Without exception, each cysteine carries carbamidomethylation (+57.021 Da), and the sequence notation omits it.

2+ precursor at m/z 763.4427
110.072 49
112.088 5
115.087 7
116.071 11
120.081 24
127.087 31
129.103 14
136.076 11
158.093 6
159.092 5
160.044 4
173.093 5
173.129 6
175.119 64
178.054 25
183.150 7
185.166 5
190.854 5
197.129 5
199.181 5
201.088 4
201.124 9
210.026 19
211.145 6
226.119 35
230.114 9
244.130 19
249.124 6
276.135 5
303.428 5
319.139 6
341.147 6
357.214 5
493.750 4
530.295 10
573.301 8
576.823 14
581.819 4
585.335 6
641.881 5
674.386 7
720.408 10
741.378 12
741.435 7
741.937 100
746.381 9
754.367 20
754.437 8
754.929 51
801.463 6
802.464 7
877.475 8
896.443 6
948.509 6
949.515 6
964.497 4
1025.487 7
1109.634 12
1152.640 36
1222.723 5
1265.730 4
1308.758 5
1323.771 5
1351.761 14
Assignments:
mz,ion
175.119,y1 +R
674.386,y6
585.335,y10^2
641.881,y11^2 +L
244.130,b2 +[Carbamyl]-TV
357.214,b3 +L
1109.634,b10
1222.723,b11 +L
1351.761,b12 +E
158.093,y1-NH3
1152.640,y10-NH3
576.823,y10-NH3^2
1265.730,y11-NH3
226.119,b2-H2O
1323.771,a12
754.437,prec-H2O^2
754.929,prec-NH3^2
112.088,imm(R-NH3)
Interpretation: [Carbamyl]-TVLPLRETGVLER - fair

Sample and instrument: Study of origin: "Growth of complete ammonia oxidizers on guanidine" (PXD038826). This one is from Candidatus Nitrospira inopinata. Proteins were subjected to digestion with trypsin. Peptides were fragmented with HCD and the spectra were recorded on Q Exactive HF.